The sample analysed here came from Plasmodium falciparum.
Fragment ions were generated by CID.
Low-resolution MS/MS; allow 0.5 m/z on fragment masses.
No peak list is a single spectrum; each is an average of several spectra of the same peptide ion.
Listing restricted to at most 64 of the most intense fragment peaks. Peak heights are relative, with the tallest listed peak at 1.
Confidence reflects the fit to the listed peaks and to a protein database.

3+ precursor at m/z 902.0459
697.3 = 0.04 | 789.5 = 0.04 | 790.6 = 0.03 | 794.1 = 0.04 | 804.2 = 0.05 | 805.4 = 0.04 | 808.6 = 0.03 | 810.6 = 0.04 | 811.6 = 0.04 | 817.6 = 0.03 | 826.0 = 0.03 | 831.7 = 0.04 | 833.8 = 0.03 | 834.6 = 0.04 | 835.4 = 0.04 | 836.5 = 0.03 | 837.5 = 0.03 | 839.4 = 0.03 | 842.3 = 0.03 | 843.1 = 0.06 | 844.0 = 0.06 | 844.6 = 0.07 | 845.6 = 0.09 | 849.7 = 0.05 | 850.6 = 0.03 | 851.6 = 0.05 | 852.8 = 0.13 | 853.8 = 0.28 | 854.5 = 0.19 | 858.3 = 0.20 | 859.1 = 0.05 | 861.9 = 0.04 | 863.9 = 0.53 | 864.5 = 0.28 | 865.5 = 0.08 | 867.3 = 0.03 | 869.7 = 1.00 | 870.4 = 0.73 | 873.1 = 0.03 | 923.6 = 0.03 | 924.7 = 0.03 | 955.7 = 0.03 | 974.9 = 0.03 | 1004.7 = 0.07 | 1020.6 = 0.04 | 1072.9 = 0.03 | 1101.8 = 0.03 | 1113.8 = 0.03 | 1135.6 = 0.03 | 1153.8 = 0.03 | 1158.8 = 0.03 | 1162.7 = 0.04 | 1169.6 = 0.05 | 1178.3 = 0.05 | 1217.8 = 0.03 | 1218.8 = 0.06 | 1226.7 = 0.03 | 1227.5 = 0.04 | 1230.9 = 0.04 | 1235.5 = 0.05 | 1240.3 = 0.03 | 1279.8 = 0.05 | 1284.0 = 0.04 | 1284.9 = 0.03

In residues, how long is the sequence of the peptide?
Its length is 23 residues.

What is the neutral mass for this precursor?
Subtract 1.00728 from the m/z and multiply the result by 3: 2703.116 Da.

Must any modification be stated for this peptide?
Affirmative: phosphorylation on S12.

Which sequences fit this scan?
HNESNDLINNNS(ph)HDDTTSNNLQK
Probability correct: 0.95

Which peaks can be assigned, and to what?
mz,ion
697.3,b6
851.6,b15-H3PO4 2+
853.8,b22 3+
869.7,precursor-H3PO4 3+
1135.6,y10

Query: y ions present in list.
y10.